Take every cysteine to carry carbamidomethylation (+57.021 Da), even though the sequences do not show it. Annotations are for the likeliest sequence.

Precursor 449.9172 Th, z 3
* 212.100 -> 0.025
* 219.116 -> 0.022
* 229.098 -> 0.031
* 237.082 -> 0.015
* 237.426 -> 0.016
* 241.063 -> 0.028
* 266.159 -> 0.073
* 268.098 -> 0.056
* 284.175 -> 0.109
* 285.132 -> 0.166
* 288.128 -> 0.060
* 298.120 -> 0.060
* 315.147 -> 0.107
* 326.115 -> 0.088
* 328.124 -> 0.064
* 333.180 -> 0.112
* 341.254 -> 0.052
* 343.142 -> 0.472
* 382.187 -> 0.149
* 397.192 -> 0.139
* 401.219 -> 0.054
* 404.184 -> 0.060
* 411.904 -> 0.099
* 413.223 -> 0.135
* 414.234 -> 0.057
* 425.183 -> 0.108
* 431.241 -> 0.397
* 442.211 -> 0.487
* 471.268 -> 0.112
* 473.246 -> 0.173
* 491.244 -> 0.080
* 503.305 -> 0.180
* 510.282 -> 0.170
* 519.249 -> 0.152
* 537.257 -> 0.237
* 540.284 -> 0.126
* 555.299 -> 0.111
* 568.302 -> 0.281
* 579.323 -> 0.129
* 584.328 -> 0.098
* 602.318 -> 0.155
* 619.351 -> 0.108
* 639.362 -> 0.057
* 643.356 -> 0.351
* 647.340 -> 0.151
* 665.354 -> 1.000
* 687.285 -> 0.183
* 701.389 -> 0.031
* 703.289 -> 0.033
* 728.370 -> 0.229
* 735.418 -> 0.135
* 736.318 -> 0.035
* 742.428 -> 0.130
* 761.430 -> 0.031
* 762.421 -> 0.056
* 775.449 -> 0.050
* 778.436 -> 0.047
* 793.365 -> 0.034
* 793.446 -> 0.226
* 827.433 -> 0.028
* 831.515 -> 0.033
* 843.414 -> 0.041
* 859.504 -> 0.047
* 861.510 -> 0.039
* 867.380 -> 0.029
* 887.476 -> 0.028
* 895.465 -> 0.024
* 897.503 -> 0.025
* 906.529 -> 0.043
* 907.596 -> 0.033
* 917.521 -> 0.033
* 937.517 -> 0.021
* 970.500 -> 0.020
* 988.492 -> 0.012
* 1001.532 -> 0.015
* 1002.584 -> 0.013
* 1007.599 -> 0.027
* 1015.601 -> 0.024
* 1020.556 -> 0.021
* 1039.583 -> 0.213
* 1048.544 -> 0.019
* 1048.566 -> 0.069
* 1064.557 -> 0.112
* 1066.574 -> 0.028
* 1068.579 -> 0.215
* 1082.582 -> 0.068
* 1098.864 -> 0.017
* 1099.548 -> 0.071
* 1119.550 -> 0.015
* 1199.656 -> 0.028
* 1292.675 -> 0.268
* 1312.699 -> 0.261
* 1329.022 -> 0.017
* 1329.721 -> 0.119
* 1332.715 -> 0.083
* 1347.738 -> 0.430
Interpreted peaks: nothing assigned
Top hit: unknown
Observed mass: 1346.730 Da

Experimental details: Source organism: Homo sapiens. Proteolysis was carried out with trypsin. Measured on timsTOF Pro. Charge deconvolution was applied to those fragments whose charge was readable.